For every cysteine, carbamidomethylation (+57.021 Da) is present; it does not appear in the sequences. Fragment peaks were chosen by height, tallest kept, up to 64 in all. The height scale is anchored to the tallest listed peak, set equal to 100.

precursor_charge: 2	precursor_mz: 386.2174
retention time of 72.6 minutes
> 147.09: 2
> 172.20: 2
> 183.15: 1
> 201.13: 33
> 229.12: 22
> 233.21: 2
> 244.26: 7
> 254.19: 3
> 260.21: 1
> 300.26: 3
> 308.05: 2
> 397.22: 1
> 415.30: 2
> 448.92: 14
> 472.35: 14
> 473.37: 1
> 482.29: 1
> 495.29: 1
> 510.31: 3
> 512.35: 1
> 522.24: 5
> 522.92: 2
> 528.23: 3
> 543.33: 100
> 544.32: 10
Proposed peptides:
  DLADIPK | possible, 50%
  DIADIPK | possible, 50%
The sequence fits with Ile and with Leu.
Ion assignments, assuming the first: y1 at 147.09, a2 at 201.13, b2 at 229.12, y2 at 244.26, b3 at 300.26, y4 at 472.35, y4 isotope at 473.37, b5-H2O at 510.31, b5 at 528.23, y5 at 543.33, y5 isotope at 544.32

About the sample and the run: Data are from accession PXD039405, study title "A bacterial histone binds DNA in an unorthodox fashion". The sample: organism: Bdellovibrio bacteriovorus; material: cells; extract: sucrose gradient top fraction (soluble cytosolic proteins); method: LTQ Orbitrap Velos, CID, 120 min stepped gradient. Peptides were produced with trypsin as the protease. Fragmentation used: CID. Low-resolution MS/MS; allow 0.5 m/z on fragment masses.